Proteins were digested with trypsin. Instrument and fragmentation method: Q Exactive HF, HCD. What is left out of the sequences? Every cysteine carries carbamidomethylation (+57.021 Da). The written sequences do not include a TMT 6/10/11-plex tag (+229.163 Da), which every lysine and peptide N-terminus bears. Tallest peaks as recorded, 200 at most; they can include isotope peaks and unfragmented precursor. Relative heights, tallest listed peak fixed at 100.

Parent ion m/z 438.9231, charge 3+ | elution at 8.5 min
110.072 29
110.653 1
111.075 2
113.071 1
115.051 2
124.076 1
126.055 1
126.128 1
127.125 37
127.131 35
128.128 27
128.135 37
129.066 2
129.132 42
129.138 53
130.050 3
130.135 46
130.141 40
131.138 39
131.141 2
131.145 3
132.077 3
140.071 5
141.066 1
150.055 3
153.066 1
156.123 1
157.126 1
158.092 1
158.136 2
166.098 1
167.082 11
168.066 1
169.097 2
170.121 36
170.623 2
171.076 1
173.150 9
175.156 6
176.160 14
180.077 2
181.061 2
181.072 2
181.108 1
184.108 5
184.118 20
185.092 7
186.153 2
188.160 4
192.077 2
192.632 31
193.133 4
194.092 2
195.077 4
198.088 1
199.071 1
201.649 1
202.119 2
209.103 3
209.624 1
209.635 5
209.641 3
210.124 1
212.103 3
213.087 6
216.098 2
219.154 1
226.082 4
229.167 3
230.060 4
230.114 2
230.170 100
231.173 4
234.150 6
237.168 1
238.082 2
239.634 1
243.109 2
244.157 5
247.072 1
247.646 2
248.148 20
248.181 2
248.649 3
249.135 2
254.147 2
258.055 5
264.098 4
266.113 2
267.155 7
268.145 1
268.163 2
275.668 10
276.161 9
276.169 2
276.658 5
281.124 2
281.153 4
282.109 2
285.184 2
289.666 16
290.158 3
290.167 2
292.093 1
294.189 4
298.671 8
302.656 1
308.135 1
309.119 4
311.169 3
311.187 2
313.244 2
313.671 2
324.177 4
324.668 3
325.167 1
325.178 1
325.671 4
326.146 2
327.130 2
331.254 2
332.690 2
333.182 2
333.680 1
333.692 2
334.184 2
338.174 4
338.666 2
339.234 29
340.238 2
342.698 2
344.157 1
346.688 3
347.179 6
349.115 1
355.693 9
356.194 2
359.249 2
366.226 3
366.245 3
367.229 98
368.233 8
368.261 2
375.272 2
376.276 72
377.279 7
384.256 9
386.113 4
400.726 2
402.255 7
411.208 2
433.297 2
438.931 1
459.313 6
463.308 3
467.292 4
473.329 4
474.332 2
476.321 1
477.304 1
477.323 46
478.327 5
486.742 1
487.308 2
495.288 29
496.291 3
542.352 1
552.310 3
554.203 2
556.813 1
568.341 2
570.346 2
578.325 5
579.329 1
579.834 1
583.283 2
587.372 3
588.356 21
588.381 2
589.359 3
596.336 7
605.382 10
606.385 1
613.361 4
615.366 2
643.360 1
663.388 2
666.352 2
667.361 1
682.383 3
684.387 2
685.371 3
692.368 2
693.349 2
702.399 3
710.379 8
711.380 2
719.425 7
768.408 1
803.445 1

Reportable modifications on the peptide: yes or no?
No modification to report.

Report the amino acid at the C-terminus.
Lysine, written K.

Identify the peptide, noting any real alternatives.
{"HQTNQTK": "very strong"}

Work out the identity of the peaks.
* 110.072 = imm H
* 111.075 = imm H 13C
* 126.128 = reporter
* 127.125 = reporter
* 127.131 = reporter
* 128.128 = reporter
* 128.135 = reporter
* 129.132 = reporter
* 129.138 = reporter
* 130.135 = reporter
* 130.141 = reporter
* 131.138 = reporter
* 131.141 = reporter
* 131.145 = reporter
* 184.118 = b1++
* 198.088 = int TN-H2O
* 202.119 = int QT-CO
* 212.103 = int QT-H2O
* 216.098 = int TN
* 230.114 = int QT
* 230.170 = tag ion
* 231.173 = tag ion 13C
* 239.634 = b2-NH3++
* 243.109 = int NQ
* 248.148 = b2++
* 248.649 = b2++ 13C
* 289.666 = b3-H2O++
* 290.158 = b3-NH3++
* 290.167 = b3-H2O++ 13C
* 294.189 = y3-H2O++
* 298.671 = b3++
* 326.146 = int QTN-H2O
* 339.234 = a1
* 340.238 = a1 13C
* 344.157 = int QTN
* 346.688 = b4-H2O++
* 347.179 = b4-NH3++
* 355.693 = b4++
* 356.194 = b4++ 13C
* 359.249 = y1-NH3
* 367.229 = b1
* 368.233 = b1 13C
* 376.276 = y1
* 377.279 = y1 13C
* 411.208 = b5-NH3++
* 459.313 = y2-H2O
* 467.292 = a2
* 477.323 = y2
* 478.327 = y2 13C
* 495.288 = b2
* 496.291 = b2 13C
* 568.341 = a3
* 578.325 = b3-H2O
* 579.329 = b3-H2O 13C
* 587.372 = y3-H2O
* 588.356 = y3-NH3
* 588.381 = y3-H2O 13C
* 589.359 = y3-NH3 13C
* 596.336 = b3
* 605.382 = y3
* 606.385 = y3 13C
* 682.383 = a4
* 692.368 = b4-H2O
* 693.349 = b4-NH3
* 702.399 = y4-NH3
* 710.379 = b4
* 711.380 = b4 13C
* 719.425 = y4
* 803.445 = y5-NH3